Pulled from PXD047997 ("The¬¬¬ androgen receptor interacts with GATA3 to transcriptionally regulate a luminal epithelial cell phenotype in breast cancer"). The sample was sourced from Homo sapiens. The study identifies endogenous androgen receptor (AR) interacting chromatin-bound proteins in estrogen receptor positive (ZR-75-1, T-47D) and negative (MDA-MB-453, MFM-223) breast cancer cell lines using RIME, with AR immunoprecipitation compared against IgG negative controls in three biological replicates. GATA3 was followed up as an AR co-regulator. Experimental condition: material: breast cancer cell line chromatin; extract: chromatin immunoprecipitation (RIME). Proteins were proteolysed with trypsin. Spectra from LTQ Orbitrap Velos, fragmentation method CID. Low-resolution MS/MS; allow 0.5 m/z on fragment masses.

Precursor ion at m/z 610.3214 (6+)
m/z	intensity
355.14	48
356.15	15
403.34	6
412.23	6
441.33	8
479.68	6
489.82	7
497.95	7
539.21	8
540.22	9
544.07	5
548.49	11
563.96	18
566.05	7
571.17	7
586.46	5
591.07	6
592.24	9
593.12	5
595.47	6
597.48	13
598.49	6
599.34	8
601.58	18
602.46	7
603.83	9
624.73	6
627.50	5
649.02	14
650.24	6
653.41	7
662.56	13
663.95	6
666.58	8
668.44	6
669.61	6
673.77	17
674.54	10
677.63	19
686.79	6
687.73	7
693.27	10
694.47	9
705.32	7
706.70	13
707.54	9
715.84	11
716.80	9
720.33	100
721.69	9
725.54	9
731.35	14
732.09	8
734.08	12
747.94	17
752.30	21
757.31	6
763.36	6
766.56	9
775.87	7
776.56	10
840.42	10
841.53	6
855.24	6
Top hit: KPWQLQGEVTAQKRPENSLLEETLHFDHAVR - fairly confident, 90%
Elemental formula: C162H254N48O49 | Precursor mass error: -0.3 ppm | Bond coverage: 7 of 30 | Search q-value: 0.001 | Protein match: U3 small nucleolar ribonucleoprotein protein MPP10 (MPHOSPH10, O00566) | Residues: 382-412 | Taxon: Homo sapiens
Peak labels:
355.14	48	?
356.15	15	?
403.34	6	?
412.23	6	b3
441.33	8	?
479.68	6	?
489.82	7	?
497.95	7	?
539.21	8	?
540.22	9	b4
544.07	5	?
548.49	11	y9^2
563.96	18	?
566.05	7	?
571.17	7	?
586.46	5	?
591.07	6	?
592.24	9	?
593.12	5	?
595.47	6	?
597.48	13	y5
598.49	6	y5 isotope
599.34	8	?
601.58	18	?
602.46	7	?
603.83	9	?
624.73	6	?
627.50	5	?
649.02	14	?
650.24	6	?
653.41	7	b5
662.56	13	?
663.95	6	?
666.58	8	?
668.44	6	?
669.61	6	?
673.77	17	?
674.54	10	?
677.63	19	?
686.79	6	?
687.73	7	?
693.27	10	?
694.47	9	?
705.32	7	?
706.70	13	?
707.54	9	?
715.84	11	?
716.80	9	?
720.33	100	?
721.69	9	?
725.54	9	?
731.35	14	?
732.09	8	?
734.08	12	y12^2
747.94	17	b13^2
752.30	21	?
757.31	6	?
763.36	6	?
766.56	9	?
775.87	7	?
776.56	10	?
840.42	10	?
841.53	6	?
855.24	6	?